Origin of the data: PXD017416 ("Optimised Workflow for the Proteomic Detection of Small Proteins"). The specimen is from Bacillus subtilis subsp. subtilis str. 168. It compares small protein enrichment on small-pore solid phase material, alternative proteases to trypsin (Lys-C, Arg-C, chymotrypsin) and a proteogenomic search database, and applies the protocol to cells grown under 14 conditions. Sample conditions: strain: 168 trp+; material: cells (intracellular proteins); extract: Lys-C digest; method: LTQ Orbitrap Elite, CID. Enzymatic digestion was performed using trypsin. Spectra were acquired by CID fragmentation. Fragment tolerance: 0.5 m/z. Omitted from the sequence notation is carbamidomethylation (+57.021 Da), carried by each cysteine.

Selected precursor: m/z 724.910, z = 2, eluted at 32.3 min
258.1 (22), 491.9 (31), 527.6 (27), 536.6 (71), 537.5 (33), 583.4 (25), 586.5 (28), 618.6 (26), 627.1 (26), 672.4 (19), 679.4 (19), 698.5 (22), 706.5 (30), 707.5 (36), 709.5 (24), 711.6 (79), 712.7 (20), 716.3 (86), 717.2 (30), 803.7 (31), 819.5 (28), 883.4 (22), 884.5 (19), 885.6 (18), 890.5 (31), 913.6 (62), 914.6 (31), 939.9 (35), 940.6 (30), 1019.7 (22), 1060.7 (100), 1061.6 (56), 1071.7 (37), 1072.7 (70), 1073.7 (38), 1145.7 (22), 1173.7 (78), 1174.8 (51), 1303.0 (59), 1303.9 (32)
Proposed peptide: RLALETGTAFIEK (probable)
PTMs: none | Intensity explained: 40% | Neutral mass: 1447.805 Da | Order not shown by the fragments: R1-E5, T6-A9, E12-K13
Explained peaks: 536.6: y4, 537.5: y4 isotope, 583.4: b5, 716.3: p-H2O++, 913.6: b9, 914.6: b9 isotope, 1060.7: b10, 1061.6: b10 isotope, 1145.7: a11, 1173.7: b11, 1174.8: b11 isotope